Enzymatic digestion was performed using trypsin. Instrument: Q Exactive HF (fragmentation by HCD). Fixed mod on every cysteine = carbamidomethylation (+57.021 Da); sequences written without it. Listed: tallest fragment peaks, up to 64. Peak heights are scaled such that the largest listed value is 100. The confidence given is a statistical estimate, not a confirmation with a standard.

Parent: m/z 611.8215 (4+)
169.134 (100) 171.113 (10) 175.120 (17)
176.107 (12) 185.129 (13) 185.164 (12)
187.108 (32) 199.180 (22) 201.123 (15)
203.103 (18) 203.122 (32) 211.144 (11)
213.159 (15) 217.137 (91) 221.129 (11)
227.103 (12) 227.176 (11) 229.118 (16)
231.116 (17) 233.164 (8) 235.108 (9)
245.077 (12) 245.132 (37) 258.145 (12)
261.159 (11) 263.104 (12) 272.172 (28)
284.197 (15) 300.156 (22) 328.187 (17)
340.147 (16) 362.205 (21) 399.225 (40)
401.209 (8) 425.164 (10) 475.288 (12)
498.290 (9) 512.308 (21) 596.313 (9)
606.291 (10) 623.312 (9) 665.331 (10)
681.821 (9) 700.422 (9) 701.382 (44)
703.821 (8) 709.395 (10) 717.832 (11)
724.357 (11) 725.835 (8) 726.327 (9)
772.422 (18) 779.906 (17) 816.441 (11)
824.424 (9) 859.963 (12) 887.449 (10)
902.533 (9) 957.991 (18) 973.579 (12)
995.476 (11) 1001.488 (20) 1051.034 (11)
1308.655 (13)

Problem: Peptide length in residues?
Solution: A total of 22 residues.

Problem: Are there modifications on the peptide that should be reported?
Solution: No modification to report.

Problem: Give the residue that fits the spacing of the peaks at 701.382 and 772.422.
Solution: The gap comes to 71.040. The residue that fits is alanine (A), residue mass 71.037.

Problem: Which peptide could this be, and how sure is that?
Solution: IMVSVDQLHLGHINDAPELSQK
Probability correct: 99%

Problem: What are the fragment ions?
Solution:
y3: 362.205
y4: 475.288
y6: 701.382
y7: 772.422
y8: 887.449
y9: 1001.488
y12: 1308.655
y14++: 779.906
y17++: 957.991
y19++: 1051.034
b2: 245.132
y2-NH3: 258.145
a2: 217.137

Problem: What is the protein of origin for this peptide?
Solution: Inosine-5'-monophosphate dehydrogenase (T22D1.3, Q9GZH3, Caenorhabditis elegans), residues 196 to 217 (not unique: other genes encoding it, 1).

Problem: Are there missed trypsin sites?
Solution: It has none.